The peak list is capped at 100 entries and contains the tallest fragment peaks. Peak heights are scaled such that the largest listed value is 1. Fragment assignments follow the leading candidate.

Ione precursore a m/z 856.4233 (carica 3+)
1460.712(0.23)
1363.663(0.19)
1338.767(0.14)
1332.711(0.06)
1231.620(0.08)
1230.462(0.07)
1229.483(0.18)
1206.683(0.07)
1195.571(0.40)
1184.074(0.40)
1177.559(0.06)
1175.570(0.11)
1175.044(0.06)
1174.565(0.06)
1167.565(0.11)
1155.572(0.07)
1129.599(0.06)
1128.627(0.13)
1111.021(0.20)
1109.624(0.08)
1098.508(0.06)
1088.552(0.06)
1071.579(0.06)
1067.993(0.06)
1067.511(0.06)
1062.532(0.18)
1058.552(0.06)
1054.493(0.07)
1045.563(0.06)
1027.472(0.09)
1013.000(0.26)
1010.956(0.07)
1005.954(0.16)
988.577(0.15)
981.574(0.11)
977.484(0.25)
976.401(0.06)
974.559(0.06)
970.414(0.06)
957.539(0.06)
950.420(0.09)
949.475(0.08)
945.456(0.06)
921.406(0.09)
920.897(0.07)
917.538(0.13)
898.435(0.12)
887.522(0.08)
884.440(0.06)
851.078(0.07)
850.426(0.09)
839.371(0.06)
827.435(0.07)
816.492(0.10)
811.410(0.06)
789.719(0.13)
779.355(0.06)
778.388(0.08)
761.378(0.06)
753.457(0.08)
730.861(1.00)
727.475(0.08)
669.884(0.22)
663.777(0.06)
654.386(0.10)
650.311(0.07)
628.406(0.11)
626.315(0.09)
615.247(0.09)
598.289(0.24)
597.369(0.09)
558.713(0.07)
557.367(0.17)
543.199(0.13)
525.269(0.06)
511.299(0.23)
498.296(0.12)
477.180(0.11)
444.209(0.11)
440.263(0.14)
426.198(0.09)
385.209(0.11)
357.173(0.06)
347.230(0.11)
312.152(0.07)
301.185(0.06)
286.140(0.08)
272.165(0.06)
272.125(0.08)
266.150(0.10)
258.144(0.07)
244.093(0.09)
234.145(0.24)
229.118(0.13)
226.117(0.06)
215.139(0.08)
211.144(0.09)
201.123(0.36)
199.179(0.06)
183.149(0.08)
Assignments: y2 234.145, y3 347.230, y5 557.367, y6 628.406, y7 727.475, y11 1128.627, y13 1338.767, y13++ 669.884, y16++ 884.440, y18++ 977.484, y19++ 1013.000, y20++ 1062.532, y22++ 1155.572, y23++ 1184.074, y23+++ 789.719, b2 201.123, b3 258.144, b5 444.209, y23-NH3++ 1175.570, y24-H2O++ 1231.620, b5-H2O 426.198, b6-H2O 525.269, precursor-H2O+++ 850.426, internal GGE 244.093, internal GEV 286.140
Candidates, best first:
  SLGGEVAGEDYLPLGNTEVAPIISK with a calcium ion in place of two protons (+37.947 Da); the site is not settled (90%)

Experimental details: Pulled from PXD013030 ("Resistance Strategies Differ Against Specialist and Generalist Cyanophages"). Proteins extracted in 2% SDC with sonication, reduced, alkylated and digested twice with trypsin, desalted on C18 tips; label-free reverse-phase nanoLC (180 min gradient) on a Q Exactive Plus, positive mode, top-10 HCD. Experimental condition: organism: Synechococcus; treatment: cyanophage infection. Cleaved with trypsin. Fragmentation method: HCD.